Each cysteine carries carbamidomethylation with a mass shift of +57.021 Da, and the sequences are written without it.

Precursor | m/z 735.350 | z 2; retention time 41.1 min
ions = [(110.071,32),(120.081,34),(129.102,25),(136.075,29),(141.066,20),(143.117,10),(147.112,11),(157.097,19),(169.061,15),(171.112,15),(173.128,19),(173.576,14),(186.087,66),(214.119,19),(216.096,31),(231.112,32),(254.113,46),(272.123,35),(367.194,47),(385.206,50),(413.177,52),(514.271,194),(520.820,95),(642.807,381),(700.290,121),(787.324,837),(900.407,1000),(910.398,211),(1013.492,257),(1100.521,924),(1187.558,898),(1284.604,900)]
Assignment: ANPSSLLSTCYEK [firm, 99%]
Explained intensity: 87% | Neutral mass: 1468.685 Da
What each peak is:
y1 147.11
y5 700.29
y6 787.32
y7 900.41
y8 1013.49
y9 1100.52
y10 1187.56
y11 1284.60
y11++ 642.81
b2 186.09
y1-H2O 129.10
b2-NH3 169.06
PSS-H2O internal 254.11
PSS internal 272.12
PSSL internal 385.21
imm Y 136.08

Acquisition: Enzyme: trypsin. Instrument: Q Exactive.